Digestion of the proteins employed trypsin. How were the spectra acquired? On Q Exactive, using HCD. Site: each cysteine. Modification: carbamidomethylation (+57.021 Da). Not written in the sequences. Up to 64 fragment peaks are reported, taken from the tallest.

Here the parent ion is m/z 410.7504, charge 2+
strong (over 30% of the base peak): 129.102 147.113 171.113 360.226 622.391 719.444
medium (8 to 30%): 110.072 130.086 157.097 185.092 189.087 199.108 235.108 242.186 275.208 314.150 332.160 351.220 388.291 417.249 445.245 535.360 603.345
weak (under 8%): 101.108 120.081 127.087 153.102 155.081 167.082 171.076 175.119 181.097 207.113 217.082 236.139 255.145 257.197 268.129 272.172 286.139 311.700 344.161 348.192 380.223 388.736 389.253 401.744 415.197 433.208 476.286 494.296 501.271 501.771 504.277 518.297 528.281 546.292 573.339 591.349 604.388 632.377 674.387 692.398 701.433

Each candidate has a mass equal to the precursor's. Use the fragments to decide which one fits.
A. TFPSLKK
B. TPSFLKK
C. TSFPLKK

Best fit: B

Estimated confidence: very high, 99%
Fragment matches: imm(K) (101.108); imm(F) (120.081); y1-H2O (129.102); y1-NH3 (130.086); y1 (147.113); int(PS-CO) (157.097); int(PS-H2O) (167.082); a2 (171.113); b2-H2O (181.097); int(PS) (185.092); b2 (199.108); int(SF-CO) (207.113); int(SF) (235.108); int(LK) (242.186); y2-H2O (257.197); b3-H2O (268.129); y2 (275.208); b3 (286.139); y5++ (311.700); int(PSF-H2O) (314.150); int(PSF) (332.160); int(SFL) (348.192); y6-H2O++ (351.220); y6++ (360.226); y3 (388.291); int(FLK) (389.253); prec-H2O++ (401.744); b4-H2O (415.197); b4 (433.208); int(PSFL) (445.245); int(SFLK) (476.286); a5 (518.297); b5-H2O (528.281); y4 (535.360); b5 (546.292); int(PSFLK) (573.339); y5 (622.391); b6 (674.387); y6-H2O (701.433); y6 (719.444)